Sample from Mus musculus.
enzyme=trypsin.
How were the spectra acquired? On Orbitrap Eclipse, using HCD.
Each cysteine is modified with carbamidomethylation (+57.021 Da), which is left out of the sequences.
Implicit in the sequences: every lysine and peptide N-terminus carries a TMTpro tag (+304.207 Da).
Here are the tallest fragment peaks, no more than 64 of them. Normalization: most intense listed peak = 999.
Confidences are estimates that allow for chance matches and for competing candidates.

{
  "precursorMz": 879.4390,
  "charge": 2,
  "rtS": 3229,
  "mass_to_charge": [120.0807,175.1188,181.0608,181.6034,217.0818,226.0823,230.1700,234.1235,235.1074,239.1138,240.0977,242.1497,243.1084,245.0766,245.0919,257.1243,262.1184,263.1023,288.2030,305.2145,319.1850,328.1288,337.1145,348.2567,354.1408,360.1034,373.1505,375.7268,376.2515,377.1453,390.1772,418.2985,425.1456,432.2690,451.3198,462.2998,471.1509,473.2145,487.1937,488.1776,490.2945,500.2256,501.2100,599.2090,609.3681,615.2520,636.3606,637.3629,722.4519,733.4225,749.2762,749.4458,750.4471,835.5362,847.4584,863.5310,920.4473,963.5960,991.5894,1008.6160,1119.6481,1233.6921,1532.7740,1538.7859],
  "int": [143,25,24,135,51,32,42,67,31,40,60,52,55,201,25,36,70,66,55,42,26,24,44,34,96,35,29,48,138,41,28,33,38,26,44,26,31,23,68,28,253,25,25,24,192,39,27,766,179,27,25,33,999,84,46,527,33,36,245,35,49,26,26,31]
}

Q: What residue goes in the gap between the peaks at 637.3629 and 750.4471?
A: Observed difference: 113.0842. Matching residue: leucine or isoleucine (L/I). Residue mass: 113.0841.

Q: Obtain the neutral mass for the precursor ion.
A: From (m/z − 1.00728) × 2 we get 1756.863 Da.

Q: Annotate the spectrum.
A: 120.0807 = imm. F, 234.1235 = int(NF-28), 235.1074 = int(FD-28), 242.1497 = int(LQ), 243.1084 = int(QN), 245.0766 = y(2)-18, 257.1243 = int(QQ), 262.1184 = int(NF), 263.1023 = int(FD), 305.2145 = whole tag, 348.2567 = a(1), 360.1034 = y(3)-18, 376.2515 = b(1), 377.1453 = int(NFD), 390.1772 = int(QNF), 462.2998 = a(2), 490.2945 = b(2), 609.3681 = a(3), 637.3629 = b(3), 722.4519 = a(4), 733.4225 = b(4)-17, 749.2762 = y(6)-18, 750.4471 = b(4), 835.5362 = a(5), 863.5310 = b(5), 963.5960 = a(6), 991.5894 = b(6), 1119.6481 = b(7), 1233.6921 = b(8)

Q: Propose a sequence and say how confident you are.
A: ANFLLQQNFDED [99%]